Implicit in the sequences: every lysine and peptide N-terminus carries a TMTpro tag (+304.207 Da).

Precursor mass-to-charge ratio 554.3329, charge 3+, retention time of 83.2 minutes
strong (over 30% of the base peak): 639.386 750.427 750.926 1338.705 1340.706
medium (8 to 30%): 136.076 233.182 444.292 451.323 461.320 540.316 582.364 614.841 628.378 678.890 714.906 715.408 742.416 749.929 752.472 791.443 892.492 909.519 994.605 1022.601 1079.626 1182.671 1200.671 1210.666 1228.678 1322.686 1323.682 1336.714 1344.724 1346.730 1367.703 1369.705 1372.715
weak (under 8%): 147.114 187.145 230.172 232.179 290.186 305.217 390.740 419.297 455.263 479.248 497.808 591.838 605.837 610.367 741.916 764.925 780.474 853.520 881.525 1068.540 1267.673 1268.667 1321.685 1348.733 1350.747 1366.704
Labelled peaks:
m/z 451.323: y1 +K
m/z 582.364: y2 +M
m/z 639.386: y3 +G
m/z 752.472: y4 +L
m/z 853.520: y5 +T
m/z 1200.671: y8 +PSY
m/z 461.320: b1 +R
m/z 909.519: b5
m/z 455.263: b5^2
m/z 1022.601: b6 +L
m/z 1079.626: b7 +G
m/z 540.316: b7^2
m/z 1210.666: b8 +M
m/z 605.837: b8^2
m/z 1182.671: y8-18
m/z 591.838: y8-18^2
m/z 628.378: b3-17
m/z 791.443: b4-17
m/z 892.492: b5-17
m/z 881.525: a5
m/z 994.605: a6
m/z 136.076: imm(Y)
m/z 305.217: whole tag
Proposed sequence: RPSYTLGMK 99%
Chemical formula: C62[13C]14H127N15[15N]4O19S; Calculated mass: 1659.9627 Da; Precursor error: +8.5 ppm; Explained intensity: 32%; Backbone bonds with an ion: 6 of 8; From protein: Signal-induced proliferation-associated 1-like protein 1 (Sipa1l1, Q8C0T5); Position in protein: 1609-1617; Observed mass: 1659.977 Da

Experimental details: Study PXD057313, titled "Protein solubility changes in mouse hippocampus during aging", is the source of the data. This one is from Mus musculus. Sample conditions: run type: fraction series; material: hippocampus; fraction: 14. Peptides were produced with trypsin as the protease. Acquisition: HCD on Orbitrap Exploris 480.